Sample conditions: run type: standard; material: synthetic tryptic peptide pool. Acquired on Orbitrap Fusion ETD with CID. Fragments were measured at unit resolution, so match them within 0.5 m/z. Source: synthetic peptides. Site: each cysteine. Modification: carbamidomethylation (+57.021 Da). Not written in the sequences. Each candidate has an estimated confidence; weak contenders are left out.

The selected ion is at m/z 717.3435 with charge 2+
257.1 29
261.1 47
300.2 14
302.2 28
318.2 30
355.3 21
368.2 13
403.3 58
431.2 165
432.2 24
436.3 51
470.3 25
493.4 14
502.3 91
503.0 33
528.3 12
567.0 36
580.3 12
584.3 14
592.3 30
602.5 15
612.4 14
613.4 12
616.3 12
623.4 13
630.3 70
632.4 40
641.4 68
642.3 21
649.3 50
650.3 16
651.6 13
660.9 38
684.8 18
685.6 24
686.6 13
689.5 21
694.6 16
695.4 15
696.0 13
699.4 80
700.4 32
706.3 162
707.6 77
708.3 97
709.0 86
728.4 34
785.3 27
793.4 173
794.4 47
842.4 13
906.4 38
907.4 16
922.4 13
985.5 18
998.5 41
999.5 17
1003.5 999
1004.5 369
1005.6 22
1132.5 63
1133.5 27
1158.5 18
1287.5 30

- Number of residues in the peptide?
  14 residues in total.

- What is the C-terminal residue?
  It is lysine (K).

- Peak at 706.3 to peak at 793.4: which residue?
  With a residue mass of 87.0, serine (S) matches the gap of 87.1.

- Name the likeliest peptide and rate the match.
  LGMEPLSGGGVCEK
Confidence: 0.99

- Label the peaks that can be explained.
  302.2 b3+, 403.3 a4+, 431.2 b4+, 432.2 b4+ iso1, 436.3 y3+, 502.3 y10++, 567.0 y11++, 592.3 y5+, 641.4 b6+, 642.3 b6+ iso1, 649.3 y6+, 650.3 y6+ iso1, 660.9 y13++, 706.3 y7+, 708.3 parent-H2O++, 728.4 b7+, 785.3 b8+, 793.4 y8+, 794.4 y8+ iso1, 842.4 b9+, 906.4 y9+, 907.4 y9+ iso1, 998.5 b11+, 999.5 b11+ iso1, 1003.5 y10+, 1004.5 y10+ iso1, 1132.5 y11+, 1133.5 y11+ iso1, 1287.5 b13+

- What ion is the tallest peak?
  The peak at m/z 1003.5 is the ion y10+, which here means the last 10 residues (PLSGGGVCEK), charge 1+.

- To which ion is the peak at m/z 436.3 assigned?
  m/z 436.3 represents y3+, namely the last 3 residues (CEK), charge 1+.

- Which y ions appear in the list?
  y3, y5, y6, y7, y8, y9, y10, y11 and y13.

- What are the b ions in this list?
  b3, b4, b6, b7, b8, b9, b11 and b13.